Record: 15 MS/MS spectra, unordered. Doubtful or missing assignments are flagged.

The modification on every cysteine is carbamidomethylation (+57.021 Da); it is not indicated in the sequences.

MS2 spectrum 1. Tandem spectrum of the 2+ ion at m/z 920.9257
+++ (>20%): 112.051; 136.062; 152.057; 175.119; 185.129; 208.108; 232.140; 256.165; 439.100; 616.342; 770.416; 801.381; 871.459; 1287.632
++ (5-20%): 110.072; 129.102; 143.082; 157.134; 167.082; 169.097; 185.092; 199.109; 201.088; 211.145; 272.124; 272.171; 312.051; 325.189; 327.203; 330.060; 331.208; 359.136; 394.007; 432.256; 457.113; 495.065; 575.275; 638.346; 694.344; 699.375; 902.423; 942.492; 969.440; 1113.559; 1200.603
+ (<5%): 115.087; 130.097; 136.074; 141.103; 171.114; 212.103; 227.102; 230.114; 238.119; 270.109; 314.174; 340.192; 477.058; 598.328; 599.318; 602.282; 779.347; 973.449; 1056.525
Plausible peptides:
#1 AALAESSGNATAT[Phospho]PSTVGR: 0.99
PTMs: phosphorylation on T13; Molecular formula: C71H122N23O32P
Fragment annotation: 175.119 (y1), 232.140 (y2), 331.208 (y3), 432.256 (y4), 616.342 (y6), 969.440 (y9), 143.082 (b2), 256.165 (b3), 327.203 (b4), 801.381 (b9), 973.449 (b11), 598.328 (y6-H2O), 599.318 (y6-NH3), 699.375 (y7-H3PO4), 779.347 (y7-H2O), 770.416 (y8-H3PO4), 871.459 (y9-H3PO4), 942.492 (y10-H3PO4), 1113.559 (y12-H3PO4), 1200.603 (y13-H3PO4), 1287.632 (y14-H3PO4), 115.087 (a2), 157.134 (internal AL-CO), 167.082 (internal PS-H2O), 185.092 (internal PS), 185.129 (internal AL), 201.088 (internal AE)

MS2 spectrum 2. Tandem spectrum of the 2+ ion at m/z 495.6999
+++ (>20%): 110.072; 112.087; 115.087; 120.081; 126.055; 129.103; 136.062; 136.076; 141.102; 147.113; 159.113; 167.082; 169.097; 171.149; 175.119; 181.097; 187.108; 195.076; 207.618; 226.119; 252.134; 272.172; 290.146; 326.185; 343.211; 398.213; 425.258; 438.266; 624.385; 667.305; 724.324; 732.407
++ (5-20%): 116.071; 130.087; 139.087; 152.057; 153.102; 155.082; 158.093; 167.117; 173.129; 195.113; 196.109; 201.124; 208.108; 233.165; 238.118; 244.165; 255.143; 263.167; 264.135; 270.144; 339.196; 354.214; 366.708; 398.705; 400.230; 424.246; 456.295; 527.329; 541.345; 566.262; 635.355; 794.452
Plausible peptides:
#1 S[Phospho]VGTFEDR: 0.99
PTMs: phosphorylation on S1; Molecular formula: C38H60N11O18P
Fragment annotation: 175.119 (y1), 290.146 (y2), 566.262 (y4), 667.305 (y5), 724.324 (y6), 158.093 (y1-NH3), 169.097 (b2-H3PO4), 226.119 (b3-H3PO4), 112.087 (R-NH3 immonium), 120.081 (F immonium)

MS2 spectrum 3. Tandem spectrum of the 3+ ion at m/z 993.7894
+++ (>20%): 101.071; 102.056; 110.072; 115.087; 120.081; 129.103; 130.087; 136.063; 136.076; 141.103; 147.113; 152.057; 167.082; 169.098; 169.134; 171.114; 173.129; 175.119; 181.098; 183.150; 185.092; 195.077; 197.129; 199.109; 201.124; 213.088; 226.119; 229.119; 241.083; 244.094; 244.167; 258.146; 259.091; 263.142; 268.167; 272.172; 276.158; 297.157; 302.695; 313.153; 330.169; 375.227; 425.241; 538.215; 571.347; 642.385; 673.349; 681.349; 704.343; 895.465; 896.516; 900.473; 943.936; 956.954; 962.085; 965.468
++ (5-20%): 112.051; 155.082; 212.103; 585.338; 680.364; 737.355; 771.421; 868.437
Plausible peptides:
#1 TVEEPQALEETAAVET[Phospho]SDVEEAPVVEK: 0.45
#2 TVEEPQALEETAAVETS[Phospho]DVEEAPVVEK: 0.40
Fragment annotation, assuming the first: 147.113 (y1), 276.158 (y2), 375.227 (y3), 571.347 (y5), 642.385 (y6), 771.421 (y7), 900.473 (y8), 201.124 (b2), 330.169 (b3), 868.437 (b8), 129.103 (y1-H2O), 130.087 (y1-NH3), 258.146 (y2-H2O), 737.355 (b7-H2O), 173.129 (a2), 268.167 (internal APV), 297.157 (internal PQA), 425.241 (internal PVVE), 101.071 (Q immonium), 102.056 (E immonium)

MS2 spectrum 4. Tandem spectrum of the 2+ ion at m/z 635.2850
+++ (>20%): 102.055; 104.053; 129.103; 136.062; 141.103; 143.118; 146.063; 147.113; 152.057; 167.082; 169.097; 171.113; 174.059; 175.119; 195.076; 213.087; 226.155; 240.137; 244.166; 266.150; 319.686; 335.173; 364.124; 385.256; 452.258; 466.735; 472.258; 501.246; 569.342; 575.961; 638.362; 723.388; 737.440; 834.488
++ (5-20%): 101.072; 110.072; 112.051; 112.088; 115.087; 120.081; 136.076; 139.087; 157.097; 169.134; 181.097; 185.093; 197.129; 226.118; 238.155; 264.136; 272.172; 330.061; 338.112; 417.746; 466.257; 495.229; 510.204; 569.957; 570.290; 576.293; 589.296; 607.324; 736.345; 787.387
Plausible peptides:
#1 AVS[Phospho]PVS[Phospho]PSPLR: 0.98
PTMs: phosphorylation on S3 and phosphorylation on S6; Molecular formula: C49H86N14O21P2
Fragment annotation: 175.119 (y1), 385.256 (y3), 569.342 (y5), 736.345 (y6), 466.735 (y8^2), 171.113 (b2), 338.112 (b3), 638.362 (y6-H3PO4), 319.686 (y6-H3PO4^2), 834.488 (y8-H3PO4), 417.746 (y8-H3PO4^2), 501.246 (y9-H3PO4^2), 240.137 (b3-H3PO4), 143.118 (a2), 112.088 (R-NH3 immonium)

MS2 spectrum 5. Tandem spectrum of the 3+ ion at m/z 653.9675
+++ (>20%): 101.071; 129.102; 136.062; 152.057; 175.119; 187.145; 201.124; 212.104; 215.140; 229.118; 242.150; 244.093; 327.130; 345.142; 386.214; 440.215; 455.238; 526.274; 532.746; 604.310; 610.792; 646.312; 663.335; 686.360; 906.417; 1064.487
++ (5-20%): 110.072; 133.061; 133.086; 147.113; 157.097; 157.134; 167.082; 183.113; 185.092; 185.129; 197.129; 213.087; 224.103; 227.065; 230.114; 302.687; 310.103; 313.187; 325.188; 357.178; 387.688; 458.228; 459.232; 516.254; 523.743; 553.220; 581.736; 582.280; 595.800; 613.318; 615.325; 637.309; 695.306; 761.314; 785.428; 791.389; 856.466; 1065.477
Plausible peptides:
#1 IDQTLAGVGTDQHAS[Phospho]PNR: 0.99
PTMs: phosphorylation on S15; Molecular formula: C77H127N26O32P
Fragment annotation: 175.119 (y1), 386.214 (y3), 553.220 (y4), 761.314 (y6), 581.736 (y10^2), 695.306 (y13^2), 229.118 (b2), 357.178 (b3), 458.228 (b4), 455.238 (y4-H3PO4), 526.274 (y5-H3PO4), 663.335 (y6-H3PO4), 791.389 (y7-H3PO4), 906.417 (y8-H3PO4), 1064.487 (y10-H3PO4), 532.746 (y10-H3PO4^2), 582.280 (y11-H3PO4^2), 610.792 (y12-H3PO4^2), 646.312 (y13-H3PO4^2), 440.215 (b4-H2O), 201.124 (a2), 129.102 (internal GV-CO), 157.097 (internal GV), 157.134 (internal LA-CO), 185.129 (internal LA), 187.145 (internal TL-CO), 197.129 (internal TL-H2O), 212.104 (internal PN), 215.140 (internal TL), 230.114 (internal QT), 242.150 (internal LAG), 244.093 (internal DQ), 327.130 (internal DQT-H2O), 345.142 (internal DQT), 101.071 (Q immonium), 110.072 (H immonium)

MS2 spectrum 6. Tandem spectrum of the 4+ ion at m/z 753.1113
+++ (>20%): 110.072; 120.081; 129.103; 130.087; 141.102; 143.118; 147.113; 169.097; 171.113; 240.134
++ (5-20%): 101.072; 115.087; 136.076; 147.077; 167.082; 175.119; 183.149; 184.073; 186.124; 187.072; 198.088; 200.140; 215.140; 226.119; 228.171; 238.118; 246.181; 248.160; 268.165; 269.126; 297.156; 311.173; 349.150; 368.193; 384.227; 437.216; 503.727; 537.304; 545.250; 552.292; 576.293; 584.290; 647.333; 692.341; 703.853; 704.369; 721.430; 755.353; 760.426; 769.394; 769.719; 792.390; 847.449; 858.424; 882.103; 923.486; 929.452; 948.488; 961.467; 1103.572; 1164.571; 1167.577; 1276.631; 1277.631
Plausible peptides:
#1 VAPAAGAS[Phospho]PSAKPQYTQHPM[Oxidation]SDAIGSFVK: 0.75
#2 VAPAAGASPS[Phospho]AKPQYTQHPM[Oxidation]SDAIGSFVK: 0.10
Fragment annotation, assuming the first: 147.113 (y1), 246.181 (y2), 537.304 (y5), 721.430 (y7), 923.486 (y9), 1167.577 (y11), 584.290 (y11^2), 961.467 (y17^2), 171.113 (b2), 268.165 (b3), 129.103 (y1-H2O), 130.087 (y1-NH3), 228.171 (y2-H2O), 1103.572 (y11-CH4SO), 552.292 (y11-CH4SO^2), 704.369 (b9-H3PO4), 143.118 (a2), 240.134 (internal APA), 297.156 (internal PAAG), 311.173 (internal APAA), 368.193 (internal PAAGA), 384.227 (internal PSAK), 755.353 (internal PQYTQH), 101.072 (Q immonium), 110.072 (H immonium), 120.081 (F immonium), 136.076 (Y immonium)

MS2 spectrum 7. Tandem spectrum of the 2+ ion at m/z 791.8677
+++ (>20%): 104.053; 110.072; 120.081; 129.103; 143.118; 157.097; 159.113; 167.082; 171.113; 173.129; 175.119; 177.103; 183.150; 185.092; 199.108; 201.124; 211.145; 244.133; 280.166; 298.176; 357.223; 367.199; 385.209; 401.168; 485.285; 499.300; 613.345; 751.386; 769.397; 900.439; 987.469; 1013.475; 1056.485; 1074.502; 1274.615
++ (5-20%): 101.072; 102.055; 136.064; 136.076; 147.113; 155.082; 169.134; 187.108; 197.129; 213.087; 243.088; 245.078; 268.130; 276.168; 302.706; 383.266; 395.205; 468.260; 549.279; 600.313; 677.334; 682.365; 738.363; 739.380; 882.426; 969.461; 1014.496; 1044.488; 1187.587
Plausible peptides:
#1 IPSLSSMSS[Phospho]NPNLR: 0.90
#2 IPSLSSMS[Phospho]SNPNLR: 0.05
PTMs: phosphorylation on S9; Molecular formula: C62H108N19O25PS
Fragment annotation, assuming the first: 175.119 (y1), 499.300 (y4), 613.345 (y5), 211.145 (b2), 298.176 (b3), 682.365 (y6-H3PO4), 769.397 (y7-H3PO4), 900.439 (y8-H3PO4), 987.469 (y9-H3PO4), 1074.502 (y10-H3PO4), 1187.587 (y11-H3PO4), 1274.615 (y12-H3PO4), 280.166 (b3-H2O), 183.150 (a2), 385.209 (internal PSLS), 104.053 (M immonium)

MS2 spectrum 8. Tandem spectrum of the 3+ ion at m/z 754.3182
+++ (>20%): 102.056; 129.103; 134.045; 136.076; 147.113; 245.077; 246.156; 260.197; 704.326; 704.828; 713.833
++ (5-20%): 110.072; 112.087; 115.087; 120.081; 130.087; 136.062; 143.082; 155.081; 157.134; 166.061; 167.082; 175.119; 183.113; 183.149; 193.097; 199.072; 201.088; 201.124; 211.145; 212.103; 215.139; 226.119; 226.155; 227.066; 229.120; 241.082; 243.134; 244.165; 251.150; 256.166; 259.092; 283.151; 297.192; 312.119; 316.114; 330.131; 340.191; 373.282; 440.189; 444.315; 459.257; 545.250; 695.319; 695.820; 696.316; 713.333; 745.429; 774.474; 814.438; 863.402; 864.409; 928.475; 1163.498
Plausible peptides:
#1 AAIEEAEDAGYDNS[Phospho]GDEAIIK: 0.90
PTMs: phosphorylation on S14; Molecular formula: C91H142N23O42P
Fragment annotation: 147.113 (y1), 260.197 (y2), 373.282 (y3), 444.315 (y4), 143.082 (b2), 256.166 (b3), 129.103 (y1-H2O), 130.087 (y1-NH3), 814.438 (y8-H3PO4), 928.475 (y9-H3PO4), 696.316 (b7-H2O), 115.087 (a2), 312.119 (internal EEA-H2O), 316.114 (internal AED), 330.131 (internal EEA), 102.056 (E immonium), 136.076 (Y immonium)

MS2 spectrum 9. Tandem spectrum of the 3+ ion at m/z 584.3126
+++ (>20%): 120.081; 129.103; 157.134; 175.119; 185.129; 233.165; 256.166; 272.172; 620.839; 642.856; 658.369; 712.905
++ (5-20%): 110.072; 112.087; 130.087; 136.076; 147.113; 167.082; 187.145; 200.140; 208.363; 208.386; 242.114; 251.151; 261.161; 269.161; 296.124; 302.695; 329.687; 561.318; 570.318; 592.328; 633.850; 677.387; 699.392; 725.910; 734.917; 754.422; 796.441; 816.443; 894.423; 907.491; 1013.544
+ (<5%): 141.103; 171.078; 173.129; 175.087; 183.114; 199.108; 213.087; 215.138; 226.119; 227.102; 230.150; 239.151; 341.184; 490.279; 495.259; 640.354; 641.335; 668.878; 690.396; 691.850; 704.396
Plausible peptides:
#1 ALALTSATKPTRTS[Phospho]PR: 0.85
#2 ALALTSATKPTRT[Phospho]SPR: 0.05
PTMs: phosphorylation on S14; Molecular formula: C71H128N23O26P
Fragment annotation, assuming the first: 175.119 (y1), 272.172 (y2), 894.423 (y7), 691.850 (y12^2), 185.129 (b2), 256.166 (b3), 699.392 (y6-H3PO4), 796.441 (y7-H3PO4), 592.328 (y11-H3PO4^2), 642.856 (y12-H3PO4^2), 734.917 (y14-H3PO4^2), 157.134 (a2), 187.145 (internal LT-CO), 199.108 (internal PT), 215.138 (internal LT), 230.150 (internal TK), 112.087 (R-NH3 immonium)

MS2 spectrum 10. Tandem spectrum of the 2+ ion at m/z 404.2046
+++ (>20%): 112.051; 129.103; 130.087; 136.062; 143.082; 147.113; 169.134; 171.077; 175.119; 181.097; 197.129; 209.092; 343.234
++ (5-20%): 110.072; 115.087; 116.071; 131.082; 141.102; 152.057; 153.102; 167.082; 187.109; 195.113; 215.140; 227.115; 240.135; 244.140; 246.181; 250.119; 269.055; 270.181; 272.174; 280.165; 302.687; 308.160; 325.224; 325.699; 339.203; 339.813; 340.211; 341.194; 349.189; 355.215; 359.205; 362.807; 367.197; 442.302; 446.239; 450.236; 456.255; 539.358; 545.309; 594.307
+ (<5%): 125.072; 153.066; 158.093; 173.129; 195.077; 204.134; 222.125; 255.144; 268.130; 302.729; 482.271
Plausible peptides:
#1 ST[Phospho]PVPVK: 0.60
#2 S[Phospho]TPVPVK: 0.40
Fragment annotation, assuming the first: 147.113 (y1), 246.181 (y2), 343.234 (y3), 442.302 (y4), 539.358 (y5), 270.181 (y5^2), 269.055 (b2), 129.103 (y1-H2O), 130.087 (y1-NH3), 325.224 (y3-H2O), 171.077 (b2-H3PO4), 268.130 (b3-H3PO4), 367.197 (b4-H3PO4), 355.215 (prec-H3PO4^2)

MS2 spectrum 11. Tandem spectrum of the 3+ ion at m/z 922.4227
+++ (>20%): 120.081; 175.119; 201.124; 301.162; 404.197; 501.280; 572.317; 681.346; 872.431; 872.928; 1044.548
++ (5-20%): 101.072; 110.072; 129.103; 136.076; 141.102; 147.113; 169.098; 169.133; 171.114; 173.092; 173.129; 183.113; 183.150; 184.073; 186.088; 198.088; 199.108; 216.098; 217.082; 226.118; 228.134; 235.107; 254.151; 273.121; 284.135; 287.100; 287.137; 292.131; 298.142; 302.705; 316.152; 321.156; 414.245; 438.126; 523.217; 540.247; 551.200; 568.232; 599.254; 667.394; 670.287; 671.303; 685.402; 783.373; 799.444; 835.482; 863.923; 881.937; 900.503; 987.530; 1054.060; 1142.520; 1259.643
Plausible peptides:
#1 ANNDGLFGSAIGSGFSQGSTNLASIGS[Phospho]R: 0.90
PTMs: phosphorylation on S27; Molecular formula: C112H178N35O45P
Fragment annotation: 175.119 (y1), 599.254 (y5), 670.287 (y6), 783.373 (y7), 1142.520 (y11), 186.088 (b2), 301.162 (y3-H3PO4), 414.245 (y4-H3PO4), 501.280 (y5-H3PO4), 572.317 (y6-H3PO4), 685.402 (y7-H3PO4), 799.444 (y8-H3PO4), 987.530 (y10-H3PO4), 1044.548 (y11-H3PO4), 1259.643 (y13-H3PO4), 568.232 (b6-NH3), 171.114 (internal GL), 173.129 (internal SI-CO), 183.113 (internal SI-H2O), 198.088 (internal SQ-H2O), 201.124 (internal SI), 216.098 (internal SQ), 228.134 (internal NL), 235.107 (internal FS), 273.121 (internal SQG), 287.100 (internal NDG), 292.131 (internal FGS), 101.072 (Q immonium), 120.081 (F immonium)

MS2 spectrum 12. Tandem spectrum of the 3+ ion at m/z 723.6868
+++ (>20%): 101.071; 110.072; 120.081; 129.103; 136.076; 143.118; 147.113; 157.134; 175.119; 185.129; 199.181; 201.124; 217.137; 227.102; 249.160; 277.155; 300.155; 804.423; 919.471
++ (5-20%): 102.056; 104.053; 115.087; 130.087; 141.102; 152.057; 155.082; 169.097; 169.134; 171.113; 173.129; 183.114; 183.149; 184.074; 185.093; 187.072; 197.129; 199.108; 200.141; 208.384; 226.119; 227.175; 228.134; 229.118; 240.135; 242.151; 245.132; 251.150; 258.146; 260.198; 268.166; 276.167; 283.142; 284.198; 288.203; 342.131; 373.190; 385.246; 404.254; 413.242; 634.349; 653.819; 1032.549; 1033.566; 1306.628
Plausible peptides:
#1 YLMLQVDPEFEPSKSETR: 0.90
PTMs: none; Molecular formula: C96H149N23O32S
Fragment annotation: 175.119 (y1), 276.167 (y2), 804.423 (y7), 1306.628 (y11), 653.819 (y11^2), 277.155 (b2), 249.160 (a2), 342.131 (internal DPE), 373.190 (internal MLQ), 101.071 (Q immonium), 102.056 (E immonium), 104.053 (M immonium), 120.081 (F immonium), 136.076 (Y immonium)

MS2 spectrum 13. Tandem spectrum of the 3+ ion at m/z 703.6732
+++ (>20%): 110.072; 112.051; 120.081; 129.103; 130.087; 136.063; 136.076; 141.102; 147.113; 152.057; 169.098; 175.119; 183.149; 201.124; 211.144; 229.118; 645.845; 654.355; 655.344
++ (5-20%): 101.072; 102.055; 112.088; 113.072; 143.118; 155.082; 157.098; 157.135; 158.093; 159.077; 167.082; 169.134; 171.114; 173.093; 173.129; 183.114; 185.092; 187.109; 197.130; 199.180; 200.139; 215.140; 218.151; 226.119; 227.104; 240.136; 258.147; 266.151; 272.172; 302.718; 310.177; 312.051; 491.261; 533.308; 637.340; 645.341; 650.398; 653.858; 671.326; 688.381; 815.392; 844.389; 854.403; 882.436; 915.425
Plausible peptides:
#1 VTTPISSASS[Phospho]VIAPHSSMTR: 0.15
#2 VTT[Phospho]PISSASSVIAPHSSMTR: 0.10
#3 VTTPISSAS[Phospho]SVIAPHSSMTR: 0.10
#4 VTTPIS[Phospho]SASSVIAPHSSMTR: 0.05
Fragment annotation, assuming the first: 175.119 (y1), 815.392 (y7), 201.124 (b2), 158.093 (y1-NH3), 183.114 (b2-H2O), 173.129 (a2), 110.072 (H immonium), 112.088 (R-NH3 immonium)

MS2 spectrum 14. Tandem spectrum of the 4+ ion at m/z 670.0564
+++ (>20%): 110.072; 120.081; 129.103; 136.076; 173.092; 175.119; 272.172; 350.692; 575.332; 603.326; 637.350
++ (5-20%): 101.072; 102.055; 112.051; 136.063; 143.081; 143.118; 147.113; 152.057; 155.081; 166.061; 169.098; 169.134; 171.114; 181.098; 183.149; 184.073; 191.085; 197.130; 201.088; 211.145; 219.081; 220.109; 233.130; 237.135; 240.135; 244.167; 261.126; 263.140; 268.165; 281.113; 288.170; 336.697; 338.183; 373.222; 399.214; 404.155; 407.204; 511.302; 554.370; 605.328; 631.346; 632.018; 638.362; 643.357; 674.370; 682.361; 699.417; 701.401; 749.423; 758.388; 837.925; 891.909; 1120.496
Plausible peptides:
#1 SYRPVPPPAQSAAHDTDDYGIS[Phospho]PR: 0.85
PTMs: phosphorylation on S22; Molecular formula: C113H170N33O41P
Fragment annotation: 175.119 (y1), 272.172 (y2), 407.204 (b3), 603.326 (b5), 350.692 (b6^2), 511.302 (y5-H3PO4), 1120.496 (y10-H3PO4), 891.909 (y17-H3PO4^2), 682.361 (b6-H2O), 575.332 (a5), 101.072 (Q immonium), 110.072 (H immonium), 136.076 (Y immonium)

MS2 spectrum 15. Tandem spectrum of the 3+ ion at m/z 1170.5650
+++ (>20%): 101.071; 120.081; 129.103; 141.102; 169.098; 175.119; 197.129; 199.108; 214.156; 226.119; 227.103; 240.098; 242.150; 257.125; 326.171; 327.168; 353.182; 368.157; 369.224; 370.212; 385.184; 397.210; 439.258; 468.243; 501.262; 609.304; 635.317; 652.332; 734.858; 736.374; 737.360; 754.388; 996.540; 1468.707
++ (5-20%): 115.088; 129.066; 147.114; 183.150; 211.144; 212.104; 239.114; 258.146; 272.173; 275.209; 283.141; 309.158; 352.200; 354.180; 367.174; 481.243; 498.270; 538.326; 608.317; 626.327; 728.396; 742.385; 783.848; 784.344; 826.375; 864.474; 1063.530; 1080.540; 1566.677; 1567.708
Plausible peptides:
#1 QIQQQQPQTPQTPLDLVPANGAQSDSAS[Phospho]PEKK: 0.80
#2 QIQQQQPQTPQTPLDLVPANGAQSDS[Phospho]ASPEKK: 0.10
Fragment annotation, assuming the first: 147.114 (y1), 275.209 (y2), 826.375 (y7), 1566.677 (y15), 783.848 (y15^2), 242.150 (b2), 370.212 (b3), 498.270 (b4), 626.327 (b5), 754.388 (b6), 1080.540 (b9), 129.103 (y1-H2O), 728.396 (y7-H3PO4), 1468.707 (y15-H3PO4), 734.858 (y15-H3PO4^2), 352.200 (b3-H2O), 353.182 (b3-NH3), 481.243 (b4-NH3), 608.317 (b5-H2O), 609.304 (b5-NH3), 736.374 (b6-H2O), 737.360 (b6-NH3), 1063.530 (b9-NH3), 101.071 (a1), 214.156 (a2), 257.125 (internal GAQ), 283.141 (internal PAN), 309.158 (internal PQT-H2O), 326.171 (internal PLD), 327.168 (internal PQT), 354.180 (internal QQP), 385.184 (internal QQQ), 439.258 (internal PLDL), 538.326 (internal PLDLV), 652.332 (internal PQTPLD), 784.344 (y15^2 M+1)

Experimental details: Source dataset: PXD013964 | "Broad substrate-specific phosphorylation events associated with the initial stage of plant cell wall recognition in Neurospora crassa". The biological source of the sample is Neurospora crassa. The sample was digested using trypsin. Instrument used: Q Exactive.